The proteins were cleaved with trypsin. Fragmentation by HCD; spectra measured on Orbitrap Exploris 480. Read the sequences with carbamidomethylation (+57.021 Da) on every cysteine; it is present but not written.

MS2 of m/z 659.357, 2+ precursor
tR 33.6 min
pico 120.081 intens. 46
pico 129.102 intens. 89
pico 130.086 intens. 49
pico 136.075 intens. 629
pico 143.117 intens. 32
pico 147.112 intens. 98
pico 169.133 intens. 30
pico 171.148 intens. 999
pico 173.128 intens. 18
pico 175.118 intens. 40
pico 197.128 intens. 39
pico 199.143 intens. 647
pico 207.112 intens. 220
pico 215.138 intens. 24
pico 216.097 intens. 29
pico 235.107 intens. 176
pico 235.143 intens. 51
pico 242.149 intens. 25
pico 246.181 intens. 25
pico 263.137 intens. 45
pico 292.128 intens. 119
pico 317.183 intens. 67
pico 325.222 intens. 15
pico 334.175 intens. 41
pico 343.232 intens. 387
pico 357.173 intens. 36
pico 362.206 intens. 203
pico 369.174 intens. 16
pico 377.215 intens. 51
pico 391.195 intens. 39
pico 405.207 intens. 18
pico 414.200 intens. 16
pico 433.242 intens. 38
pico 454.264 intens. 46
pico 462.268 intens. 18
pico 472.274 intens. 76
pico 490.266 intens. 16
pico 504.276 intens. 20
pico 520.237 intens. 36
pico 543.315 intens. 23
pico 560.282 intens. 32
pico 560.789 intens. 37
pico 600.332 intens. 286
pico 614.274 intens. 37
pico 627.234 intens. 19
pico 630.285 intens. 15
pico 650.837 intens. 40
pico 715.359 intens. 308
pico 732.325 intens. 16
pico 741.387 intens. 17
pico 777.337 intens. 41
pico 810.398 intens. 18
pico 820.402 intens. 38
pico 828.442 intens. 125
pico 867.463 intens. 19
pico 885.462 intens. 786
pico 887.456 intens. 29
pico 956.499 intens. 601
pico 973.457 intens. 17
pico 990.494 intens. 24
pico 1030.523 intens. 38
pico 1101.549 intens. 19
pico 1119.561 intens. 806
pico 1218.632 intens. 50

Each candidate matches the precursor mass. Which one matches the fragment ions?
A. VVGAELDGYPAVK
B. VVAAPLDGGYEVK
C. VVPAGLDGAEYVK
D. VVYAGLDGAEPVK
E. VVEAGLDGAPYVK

D
How many b and y ions does each candidate match? 7 for A, 6 for B, 7 for C, 17 for D and 7 for E.

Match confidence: confident, 99%
Fragment ions: 147.112 (y(1)), 246.181 (y(2)), 343.232 (y(3)), 472.274 (y(4)), 543.315 (y(5)), 600.332 (y(6)), 715.359 (y(7)), 828.442 (y(8)), 885.462 (y(9)), 956.499 (y(10)), 1119.561 (y(11)), 560.282 (y(11)^2), 1218.632 (y(12)), 199.143 (b(2)), 362.206 (b(3)), 433.242 (b(4)), 490.266 (b(5)), 129.102 (y(1)-H2O), 130.086 (y(1)-NH3), 325.222 (y(3)-H2O), 454.264 (y(4)-H2O), 1101.549 (y(11)-H2O), 171.148 (a(2)), 462.268 (a(5)), 650.837 (precursor-NH3^2), 169.133 (internal PV-CO), 197.128 (internal PV), 207.112 (internal YA-CO), 235.107 (internal YA), 235.143 (internal VY-CO), 242.149 (internal AGL), 263.137 (internal VY), 292.128 (internal YAG), 334.175 (internal VYA), 357.173 (internal AGLD), 391.195 (internal VYAG), 136.075 (Imm-Y)